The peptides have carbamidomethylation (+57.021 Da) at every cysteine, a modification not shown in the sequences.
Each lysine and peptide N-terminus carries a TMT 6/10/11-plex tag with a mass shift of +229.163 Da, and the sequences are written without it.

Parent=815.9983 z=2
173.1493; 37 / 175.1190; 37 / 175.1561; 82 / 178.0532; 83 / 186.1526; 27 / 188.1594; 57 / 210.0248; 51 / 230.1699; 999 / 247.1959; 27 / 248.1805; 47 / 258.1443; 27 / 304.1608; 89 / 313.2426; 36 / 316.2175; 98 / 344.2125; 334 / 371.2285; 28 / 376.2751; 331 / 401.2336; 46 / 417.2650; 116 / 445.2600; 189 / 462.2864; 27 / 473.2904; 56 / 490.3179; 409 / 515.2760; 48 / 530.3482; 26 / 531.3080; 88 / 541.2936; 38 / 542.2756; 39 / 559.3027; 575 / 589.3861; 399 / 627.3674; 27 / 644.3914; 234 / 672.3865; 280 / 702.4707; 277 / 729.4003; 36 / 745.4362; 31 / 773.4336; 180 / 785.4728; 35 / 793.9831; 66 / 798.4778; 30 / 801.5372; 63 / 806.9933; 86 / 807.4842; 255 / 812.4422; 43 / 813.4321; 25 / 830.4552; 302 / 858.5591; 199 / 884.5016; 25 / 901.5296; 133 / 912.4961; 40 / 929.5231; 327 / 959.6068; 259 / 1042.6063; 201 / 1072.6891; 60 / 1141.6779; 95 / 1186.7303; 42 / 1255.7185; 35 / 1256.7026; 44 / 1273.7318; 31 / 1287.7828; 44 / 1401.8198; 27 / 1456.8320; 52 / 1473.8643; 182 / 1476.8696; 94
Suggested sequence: NTNITGVIVNK - 99%
Modifications: only the fixed ones | Monoisotopic mass: 1629.9820 Da | Precursor error: +0.1 ppm | Matched intensity: 84% | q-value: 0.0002 | Order not fixed by the main ion series: none
Labelled peaks:
y1: 376.2751
y2: 490.3179
y3: 589.3861
y4: 702.4707
y5: 801.5372
y6: 858.5591
y7: 959.6068
y8: 1072.6891
y9: 1186.7303
y10: 1287.7828
y10²⁺: 644.3914
b1: 344.2125
b2: 445.2600
b3: 559.3027
b4: 672.3865
b5: 773.4336
b6: 830.4552
b7: 929.5231
b8: 1042.6063
b9: 1141.6779
b10: 1255.7185
y2-NH3: 473.2904
b3-H2O: 541.2936
b3-NH3: 542.2756
b6-H2O: 812.4422
b6-NH3: 813.4321
b7-NH3: 912.4961
a1: 316.2175
a2: 417.2650
a3: 531.3080
a5: 745.4362
a7: 901.5296
precursor-H2O²⁺: 806.9933
precursor-NH3²⁺: 807.4842
internal-TGV: 258.1443
internal-ITGV: 371.2285
cleaved tag: 230.1699

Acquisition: Proteolysis was carried out with trypsin.